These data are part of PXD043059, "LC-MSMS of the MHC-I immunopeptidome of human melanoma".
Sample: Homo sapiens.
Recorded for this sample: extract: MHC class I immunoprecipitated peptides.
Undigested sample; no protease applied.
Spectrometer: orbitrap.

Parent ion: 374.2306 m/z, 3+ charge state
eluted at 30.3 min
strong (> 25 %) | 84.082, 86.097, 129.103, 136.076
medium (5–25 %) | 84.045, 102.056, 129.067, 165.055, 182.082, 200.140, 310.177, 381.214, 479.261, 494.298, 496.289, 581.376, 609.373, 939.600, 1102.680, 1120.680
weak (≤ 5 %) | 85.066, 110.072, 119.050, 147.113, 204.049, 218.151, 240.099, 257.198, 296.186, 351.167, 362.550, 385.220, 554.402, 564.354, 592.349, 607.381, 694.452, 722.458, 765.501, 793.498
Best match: EQKKILAKY
Certainty: 99%
Mods: none; Chemical formula: C52H89N13O14; Error: +4.3 ppm; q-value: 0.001; Protein's organism: Homo sapiens; Stretches of unproven order: E1-K4
Peak labels: {"immonium E-18": 84.045, "immonium K-17": 84.082, "immonium L/I": 86.097, "a1": 102.056, "immonium Y": 136.076, "y1": 182.082, "int. AK": 200.140, "b2-18": 240.099, "int. KK": 257.198, "y2": 310.177, "y3": 381.214, "y4": 494.298, "b4-18": 496.289, "y5": 607.381, "b5-18": 609.373, "b6-18": 722.458, "b7-18": 793.498, "b8": 939.600, "prec": 1120.680}